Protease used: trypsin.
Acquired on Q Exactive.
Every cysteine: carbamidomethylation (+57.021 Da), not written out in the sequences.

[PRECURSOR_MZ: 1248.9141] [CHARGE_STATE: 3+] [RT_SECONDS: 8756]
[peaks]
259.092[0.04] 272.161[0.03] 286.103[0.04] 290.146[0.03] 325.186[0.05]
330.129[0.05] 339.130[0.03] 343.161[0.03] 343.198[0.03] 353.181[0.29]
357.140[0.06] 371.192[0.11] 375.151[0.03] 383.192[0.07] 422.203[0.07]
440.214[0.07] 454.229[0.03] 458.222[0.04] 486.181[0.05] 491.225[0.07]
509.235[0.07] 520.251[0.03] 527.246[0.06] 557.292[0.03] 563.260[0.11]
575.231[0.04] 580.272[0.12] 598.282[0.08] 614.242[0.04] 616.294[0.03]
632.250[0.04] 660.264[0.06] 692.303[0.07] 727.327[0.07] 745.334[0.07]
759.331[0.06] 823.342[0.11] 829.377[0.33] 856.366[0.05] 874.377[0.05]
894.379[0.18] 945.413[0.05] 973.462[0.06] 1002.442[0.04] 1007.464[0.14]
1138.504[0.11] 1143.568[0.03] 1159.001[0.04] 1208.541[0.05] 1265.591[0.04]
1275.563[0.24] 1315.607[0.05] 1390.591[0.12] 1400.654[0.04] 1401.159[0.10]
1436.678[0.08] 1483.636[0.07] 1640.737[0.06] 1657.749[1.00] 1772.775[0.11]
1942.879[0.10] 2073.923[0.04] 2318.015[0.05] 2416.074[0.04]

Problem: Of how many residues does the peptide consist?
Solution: The peptide is 34 residues long.

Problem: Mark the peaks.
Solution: 1657.749: y14; 829.377: y14^2; 353.181: b3-H2O; 1275.563: y10; 894.379: y7; 1007.464: y8; 1390.591: y11; 1138.504: y9; 1772.775: y15; 563.260: y4; 823.342: y6; 371.192: b3; 1942.879: y17; 1401.159: y25^2 isotope; 598.282: b6-H2O; 727.327: b7-H2O; 383.192: GLDP internal; 692.303: y5; 745.334: b7; 440.214: b4-H2O; 527.246: b5-H2O; 874.377: b8; 330.129: AEE internal; 945.413: b9; 856.366: b8-H2O; 1208.541: y21^2; 1315.607: y23^2; 1002.442: b10; 259.092: EE internal; 458.222: b4; 1159.001: y20^2; 1400.654: y25^2; 2073.923: y18; 2416.074: y21; 343.198: a3; 272.161: GIT internal; 616.294: b6; 343.161: VNE internal; 290.146: y2; 520.251: PGIDH internal; 375.151: SSAE internal

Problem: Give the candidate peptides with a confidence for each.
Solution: ELQSSAEEAGITIVNEMGLDPGIDHMLAMECIDR
Confidence: confident

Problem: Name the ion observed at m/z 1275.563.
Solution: Ion y10 is the peak at m/z 1275.563: the last 10 residues (HMLAMECIDR), charge 1+.

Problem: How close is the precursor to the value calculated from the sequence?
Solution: Compared with the calculated m/z (1248.9123), the error amounts to +1.4 ppm.

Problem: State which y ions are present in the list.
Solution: y2, y4, y5, y6, y7, y8, y9, y10, y11, y14, y15, y17, y18, y20, y21, y23 and y25.

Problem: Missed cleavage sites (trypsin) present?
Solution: No missed cleavages.